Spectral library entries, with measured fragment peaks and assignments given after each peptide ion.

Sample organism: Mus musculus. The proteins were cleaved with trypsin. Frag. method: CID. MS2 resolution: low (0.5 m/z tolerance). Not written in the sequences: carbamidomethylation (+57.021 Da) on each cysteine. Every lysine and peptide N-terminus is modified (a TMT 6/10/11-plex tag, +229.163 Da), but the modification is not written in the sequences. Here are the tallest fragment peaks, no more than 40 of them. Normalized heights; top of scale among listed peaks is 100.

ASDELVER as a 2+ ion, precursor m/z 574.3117
993.4(15%)
992.3(12%)
991.3(13%)
990.3(18%)
989.4(9%)
974.5(6%) [b7 isotope]
973.4(49%) [b7]
918.3(8%)
847.3(10%) [y7]
844.4(36%) [b6]
745.2(32%) [b5]
646.2(10%) [y5 isotope]
645.2(83%) [y5]
632.3(36%) [b4]
627.2(6%) [y5-H2O]
591.1(7%)
568.1(13%)
565.4(100%) [precursor-H2O++]
563.0(11%)
562.1(6%)
559.5(9%)
558.0(29%)
556.2(29%)
553.9(16%)
552.7(21%)
547.9(11%)
544.7(6%)
543.6(8%)
539.1(24%)
524.4(53%)
521.7(22%)
516.4(54%) [y4]
504.1(9%) [b3 isotope]
503.2(90%) [b3]
452.8(10%)
443.8(7%)
376.3(16%)
301.2(6%) [b1]
230.2(9%)
175.1(11%) [y1]
Certainty: very high

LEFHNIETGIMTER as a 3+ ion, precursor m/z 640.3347
1163.5(7%) [y10]
1049.4(14%) [y9]
936.5(60%) [y8]
918.3(4%) [y8-H2O]
872.7(5%) [b13++]
808.3(5%)
807.3(41%) [y7]
771.7(4%)
757.6(7%)
756.3(13%) [b4]
743.4(20%)
724.3(24%) [y12++]
706.3(25%) [y6]
692.4(11%) [b10++]
649.2(6%) [y5]
634.5(100%) [precursor-H2O+++]
631.5(11%)
628.6(16%)
627.3(7%)
626.3(13%)
623.1(6%)
619.4(29%) [b3]
612.3(8%)
607.2(19%) [b8++]
605.2(21%)
598.4(22%) [b8-H2O++]
595.8(5%)
582.3(4%) [y10++]
556.8(59%) [b7++]
548.2(11%) [b7-NH3++ or b7-H2O++]
542.9(9%)
536.3(13%) [y4]
527.3(6%)
492.9(4%)
492.2(48%) [b6++]
478.2(20%)
472.2(19%) [b2]
435.8(94%) [b5++]
378.8(16%) [b4++]
364.7(5%)
Certainty: very high